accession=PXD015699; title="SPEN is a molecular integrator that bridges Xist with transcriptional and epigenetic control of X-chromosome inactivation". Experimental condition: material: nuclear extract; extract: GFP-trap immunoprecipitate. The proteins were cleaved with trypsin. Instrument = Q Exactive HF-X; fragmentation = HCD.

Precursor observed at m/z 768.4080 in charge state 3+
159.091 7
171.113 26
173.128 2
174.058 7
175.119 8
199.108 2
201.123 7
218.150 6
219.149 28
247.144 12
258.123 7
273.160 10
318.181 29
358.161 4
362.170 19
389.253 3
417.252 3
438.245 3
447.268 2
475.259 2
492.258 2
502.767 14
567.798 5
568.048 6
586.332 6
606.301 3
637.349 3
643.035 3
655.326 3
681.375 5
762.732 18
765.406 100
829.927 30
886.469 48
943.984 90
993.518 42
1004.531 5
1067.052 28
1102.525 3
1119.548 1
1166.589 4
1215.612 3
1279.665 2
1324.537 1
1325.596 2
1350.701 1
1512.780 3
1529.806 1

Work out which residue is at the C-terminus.
That is arginine (R).

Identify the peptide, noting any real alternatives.
AVFVDLEPTVIDEIRNGPYR, probability 99%

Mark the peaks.
y1 175.119, y4 492.258, y5 606.301, y7++ 438.245, y8 1004.531, y8++ 502.767, y9 1119.548, y13 1529.806, y13++ 765.406, y14++ 829.927, y15++ 886.469, y16++ 943.984, y17++ 993.518, y18++ 1067.052, b2 171.113, b3 318.181, b4 417.252, y9-NH3 1102.525, y10-NH3 1215.612, y13-NH3 1512.780, a4 389.253, precursor-NH3+++ 762.732, int. TV-CO 173.128, int. PT 199.108, int. TV 201.123, int. VF-CO 219.149, int. VF 247.144, int. DLE 358.161, int. FVD 362.170, int. PTVIDE 655.326

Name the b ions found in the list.
b2, b3 and b4.

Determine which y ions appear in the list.
y1, y4, y5, y7, y8, y9, y13, y14, y15, y16, y17 and y18.